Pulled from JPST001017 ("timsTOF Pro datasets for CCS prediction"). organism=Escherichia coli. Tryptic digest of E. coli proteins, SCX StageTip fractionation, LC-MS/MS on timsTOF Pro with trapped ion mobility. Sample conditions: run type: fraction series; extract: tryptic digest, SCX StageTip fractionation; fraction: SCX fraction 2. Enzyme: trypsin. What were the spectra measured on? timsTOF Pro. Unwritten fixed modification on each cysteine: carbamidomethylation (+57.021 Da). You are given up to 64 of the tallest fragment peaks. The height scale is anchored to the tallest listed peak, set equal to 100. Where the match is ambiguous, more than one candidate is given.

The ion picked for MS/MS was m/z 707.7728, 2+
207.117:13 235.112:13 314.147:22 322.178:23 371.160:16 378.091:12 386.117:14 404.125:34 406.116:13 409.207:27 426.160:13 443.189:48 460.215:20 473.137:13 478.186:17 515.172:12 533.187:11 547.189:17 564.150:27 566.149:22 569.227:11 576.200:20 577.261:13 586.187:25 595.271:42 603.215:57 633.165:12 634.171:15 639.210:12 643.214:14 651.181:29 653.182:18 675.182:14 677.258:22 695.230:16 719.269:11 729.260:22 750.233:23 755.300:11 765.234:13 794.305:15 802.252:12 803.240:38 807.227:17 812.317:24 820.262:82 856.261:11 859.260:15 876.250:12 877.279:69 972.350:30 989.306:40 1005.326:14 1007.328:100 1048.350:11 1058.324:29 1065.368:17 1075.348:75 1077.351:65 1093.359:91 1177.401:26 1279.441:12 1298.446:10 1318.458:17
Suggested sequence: AQNECGCGESFGV
ID confidence: 98%
Mass error: +1.5 ppm | Share of listed intensity explained: 50% | Bond coverage: 8 of 12 | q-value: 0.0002 | Protein match: Iron-sulfur cluster assembly protein SufA (sufA, P77667) | Order not shown by the fragments: A1-N3, F11-V13
Interpreted peaks: y3 322.178; y4 409.207; y6 595.271; y7 755.300; y8 812.317; y9 972.350; b3 314.147; b4 443.189; b5 603.215; b7 820.262; b8 877.279; b10 1093.359; y6-H2O 577.261; y8-H2O 794.305; b4-NH3 426.160; b5-NH3 586.187; b6-NH3 643.214; b7-H2O 802.252; b7-NH3 803.240; b9-NH3 989.306; b10-H2O 1075.348; b12-H2O 1279.441; a10 1065.368; internal-CGC 378.091